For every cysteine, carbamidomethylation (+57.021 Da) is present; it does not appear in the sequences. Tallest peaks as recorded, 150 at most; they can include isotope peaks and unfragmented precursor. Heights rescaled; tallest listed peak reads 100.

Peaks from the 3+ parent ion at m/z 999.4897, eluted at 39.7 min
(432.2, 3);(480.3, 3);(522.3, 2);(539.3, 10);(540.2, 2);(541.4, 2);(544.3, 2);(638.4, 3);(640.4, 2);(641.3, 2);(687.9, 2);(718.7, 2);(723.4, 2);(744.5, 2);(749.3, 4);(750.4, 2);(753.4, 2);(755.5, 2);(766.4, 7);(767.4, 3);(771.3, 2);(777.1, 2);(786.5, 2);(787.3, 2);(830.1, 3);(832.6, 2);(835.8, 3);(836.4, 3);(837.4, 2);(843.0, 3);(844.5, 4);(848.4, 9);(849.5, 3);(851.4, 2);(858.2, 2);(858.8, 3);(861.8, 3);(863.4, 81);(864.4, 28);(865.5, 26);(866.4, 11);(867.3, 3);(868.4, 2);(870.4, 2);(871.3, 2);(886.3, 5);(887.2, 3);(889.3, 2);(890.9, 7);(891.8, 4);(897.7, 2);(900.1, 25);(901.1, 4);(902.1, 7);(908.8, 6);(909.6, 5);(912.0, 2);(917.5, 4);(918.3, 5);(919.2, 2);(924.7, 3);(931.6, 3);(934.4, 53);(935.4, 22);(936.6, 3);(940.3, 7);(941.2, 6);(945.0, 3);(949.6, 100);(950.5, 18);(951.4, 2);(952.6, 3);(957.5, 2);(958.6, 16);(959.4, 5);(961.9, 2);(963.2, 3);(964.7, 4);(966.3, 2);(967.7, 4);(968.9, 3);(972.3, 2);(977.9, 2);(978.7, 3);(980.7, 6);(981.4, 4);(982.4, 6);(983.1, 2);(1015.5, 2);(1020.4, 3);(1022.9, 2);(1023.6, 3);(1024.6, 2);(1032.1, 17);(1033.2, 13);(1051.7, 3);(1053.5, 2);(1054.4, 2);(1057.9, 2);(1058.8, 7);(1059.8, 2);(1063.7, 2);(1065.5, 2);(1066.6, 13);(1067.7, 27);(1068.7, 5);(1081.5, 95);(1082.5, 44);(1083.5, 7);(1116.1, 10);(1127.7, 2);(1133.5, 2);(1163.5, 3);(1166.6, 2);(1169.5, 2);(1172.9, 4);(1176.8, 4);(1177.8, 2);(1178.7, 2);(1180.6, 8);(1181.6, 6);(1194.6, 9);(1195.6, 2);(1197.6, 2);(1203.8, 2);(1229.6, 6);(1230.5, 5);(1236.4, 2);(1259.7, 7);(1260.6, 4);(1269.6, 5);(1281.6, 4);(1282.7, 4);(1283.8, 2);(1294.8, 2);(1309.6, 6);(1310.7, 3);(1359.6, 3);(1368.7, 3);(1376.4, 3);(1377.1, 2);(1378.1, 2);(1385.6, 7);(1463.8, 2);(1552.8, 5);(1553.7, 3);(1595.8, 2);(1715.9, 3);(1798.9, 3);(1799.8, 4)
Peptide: LNPDVN[Deamidated]LVDTLNGGEYTVFAPTNAAFDK - toss-up; LNPDVNLVDTLN[Deamidated]GGEYTVFAPTNAAFDK - long shot
Measured neutral mass: 2995.447 Da
Fragment assignments (best match): 480.3 [y4]; 522.3 [b5-NH3]; 539.3 [b5]; 540.2 [b5 iso1]; 766.4 [y7]; 844.5 [y16²⁺]; 848.4 [b8-H2O]; 849.5 [b8-H2O iso1]; 863.4 [y8]; 864.4 [y8 iso1]; 900.1 [b17-H2O²⁺]; 934.4 [y9]; 935.4 [y9 iso1]; 949.6 [b18-H2O²⁺]; 958.6 [b18²⁺]; 981.4 [b9]; 1032.1 [b19²⁺]; 1067.7 [b20²⁺]; 1081.5 [y10]; 1116.1 [b21²⁺]; 1180.6 [y11]; 1181.6 [y11 iso1]; 1229.6 [y23²⁺]; 1281.6 [y12]; 1282.7 [y12 iso1]; 1309.6 [b12]; 1310.7 [b12 iso1]; 1552.8 [b15]; 1553.7 [b15 iso1]; 1715.9 [b16]; 1798.9 [b17-H2O]

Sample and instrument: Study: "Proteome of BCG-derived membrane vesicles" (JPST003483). In terms of species, the sample is from Mycobacterium tuberculosis variant bovis BCG. The sample: strain: BCG; material: membrane vesicles; extract: SDS-PAGE in-gel tryptic digest. Enzyme used for proteolysis: trypsin. The instrument in this experiment was LTQ Orbitrap Velos Pro. MS2 resolution: low (0.5 m/z tolerance).